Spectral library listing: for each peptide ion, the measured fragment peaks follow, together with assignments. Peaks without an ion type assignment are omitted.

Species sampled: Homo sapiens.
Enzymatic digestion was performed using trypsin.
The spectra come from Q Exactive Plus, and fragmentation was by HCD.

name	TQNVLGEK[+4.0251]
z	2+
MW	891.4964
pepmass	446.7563
| Mass | RelativeIntensity | Annotation |
| :--- | :--- | :--- |
| 101.071 | 14 | imm Q |
| 102.055 | 6 | imm E |
| 133.128 | 21 | y1-H2O |
| 134.111 | 13 | y1-NH3 |
| 151.138 | 30 | y1 |
| 202.119 | 8 | a2 |
| 212.103 | 8 | b2-H2O |
| 213.086 | 5 | b2-NH3 |
| 230.114 | 53 | b2 |
| 262.170 | 10 | y2-H2O |
| 280.180 | 11 | y2 |
| 300.157 | 6 | int LGE |
| 319.192 | 3 | y3-H2O |
| 326.148 | 4 | b3-H2O |
| 327.130 | 3 | b3-NH3 |
| 327.203 | 7 | int NVL |
| 337.202 | 67 | y3 |
| 342.178 | 4 | int QNV |
| 344.156 | 11 | b3 |
| 384.227 | 3 | int NVLG |
| 387.227 | 15 | y7-H2O++ |
| 438.241 | 7 | p-NH3++ |
| 443.224 | 4 | b4 |
| 450.286 | 62 | y4 |
| 549.354 | 24 | y5 |
| 646.373 | 13 | y6-NH3 |
| 663.398 | 100 | y6 |
| 773.440 | 3 | y7-H2O |
| 774.430 | 37 | y7-NH3 |
| 791.462 | 11 | y7 |
ID confidence: 99%

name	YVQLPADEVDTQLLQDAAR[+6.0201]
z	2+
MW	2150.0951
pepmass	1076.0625
| Mass | RelativeIntensity | Annotation |
| :--- | :--- | :--- |
| 169.098 | 2 | int PA |
| 181.140 | 4 | y1 |
| 183.150 | 6 | int LP-CO |
| 211.145 | 3 | int LP |
| 212.104 | 2 | int TQ-H2O |
| 214.155 | 10 | int QL-CO |
| 228.133 | 6 | int VQ |
| 230.114 | 2 | int TQ |
| 235.145 | 21 | a2 |
| 242.151 | 8 | int QL |
| 252.177 | 2 | y2 |
| 263.139 | 18 | b2 |
| 284.123 | 6 | int PAD |
| 323.214 | 10 | y3 |
| 341.216 | 3 | int VQL |
| 363.200 | 1 | a3 |
| 391.198 | 75 | b3 |
| 413.167 | 6 | int PADE |
| 438.243 | 5 | y4 |
| 476.289 | 3 | a4 |
| 504.282 | 7 | b4 |
| 512.237 | 4 | int PADEV |
| 566.300 | 7 | y5 |
| 627.261 | 6 | int PADEVD |
| 679.381 | 7 | y6 |
| 792.475 | 6 | y7 |
| 815.420 | 3 | y15-H2O++ |
| 815.905 | 2 | y15-NH3++ |
| 824.422 | 13 | y15++ |
| 880.963 | 3 | y16++ |
| 920.517 | 2 | y8 |
| 936.480 | 4 | y17-NH3++ |
| 1021.580 | 18 | y9 |
| 1130.548 | 1 | b10 |
| 1136.603 | 16 | y10 |
| 1235.671 | 11 | y11 |
| 1346.690 | 2 | y12-H2O |
| 1364.714 | 10 | y12 |
| 1479.736 | 11 | y13 |
| 1550.780 | 7 | y14 |
| 1629.817 | 4 | y15-H2O |
| 1630.823 | 5 | y15-NH3 |
| 1647.837 | 100 | y15 |
| 1760.931 | 10 | y16 |
| 1871.937 | 2 | y17-NH3 |
ID confidence: 99%

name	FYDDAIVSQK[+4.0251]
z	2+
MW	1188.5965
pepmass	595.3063
| Mass | RelativeIntensity | Annotation |
| :--- | :--- | :--- |
| 133.128 | 7 | y1-H2O |
| 134.112 | 4 | y1-NH3 |
| 136.076 | 100 | imm Y |
| 151.138 | 10 | y1 |
| 185.129 | 3 | int AI |
| 187.072 | 1 | int DA |
| 216.098 | 6 | int SQ |
| 231.063 | 2 | int DD |
| 251.103 | 3 | int YD-CO |
| 261.189 | 4 | y2-H2O |
| 262.170 | 7 | y2-NH3 |
| 279.098 | 4 | int YD |
| 279.196 | 7 | y2 |
| 283.144 | 84 | a2 |
| 297.157 | 2 | int VSQ-H2O |
| 300.156 | 5 | int DAI |
| 302.099 | 22 | int DDA |
| 311.139 | 9 | b2 |
| 315.166 | 2 | int VSQ |
| 349.201 | 2 | y3-NH3 |
| 366.229 | 41 | y3 |
| 394.125 | 6 | int YDD |
| 415.182 | 19 | int DDAI |
| 426.168 | 3 | b3 |
| 447.285 | 2 | y4-H2O |
| 465.298 | 27 | y4 |
| 541.193 | 2 | b4 |
| 578.383 | 9 | y5 |
| 612.240 | 2 | b5 |
| 649.419 | 12 | y6 |
| 764.448 | 15 | y7 |
| 861.455 | 4 | y8-H2O |
| 879.473 | 57 | y8 |
| 1025.515 | 1 | y9-NH3 |
| 1042.540 | 17 | y9 |
ID confidence: 99%

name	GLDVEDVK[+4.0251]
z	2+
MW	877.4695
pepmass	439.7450
| Mass | RelativeIntensity | Annotation |
| :--- | :--- | :--- |
| 102.055 | 1 | imm E |
| 133.127 | 6 | y1-H2O |
| 134.112 | 3 | y1-NH3 |
| 143.118 | 100 | a2 |
| 151.138 | 9 | y1 |
| 171.113 | 20 | b2 |
| 187.108 | 12 | int DV-CO |
| 201.124 | 4 | int LD-CO |
| 215.103 | 12 | int DV |
| 229.118 | 5 | int LD |
| 232.197 | 2 | y2-H2O |
| 245.076 | 4 | int ED |
| 250.206 | 20 | y2 |
| 286.141 | 7 | b3 |
| 288.171 | 2 | y5-H2O++ |
| 344.147 | 7 | int DVE |
| 365.233 | 6 | y3 |
| 459.172 | 15 | int DVED |
| 476.266 | 4 | y4-H2O |
| 494.276 | 8 | y4 |
| 593.345 | 11 | y5 |
| 690.366 | 2 | y6-H2O |
| 708.372 | 35 | y6 |
ID confidence: 99%

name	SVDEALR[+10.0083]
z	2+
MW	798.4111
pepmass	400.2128
| Mass | RelativeIntensity | Annotation |
| :--- | :--- | :--- |
| 84.044 | 1 | imm E-H2O |
| 86.097 | 3 | imm L/I |
| 159.113 | 100 | a2 |
| 185.128 | 12 | y1 |
| 187.108 | 13 | b2 |
| 217.081 | 1 | int DE-CO |
| 245.077 | 4 | int DE |
| 298.211 | 2 | y2 |
| 302.134 | 2 | b3 |
| 316.114 | 5 | int DEA |
| 369.249 | 10 | y3 |
| 480.279 | 3 | y4-H2O |
| 498.292 | 16 | y4 |
| 595.306 | 3 | y5-H2O |
| 596.298 | 2 | y5-NH3 |
| 613.319 | 73 | y5 |
| 712.388 | 2 | y6 |
ID confidence: 99%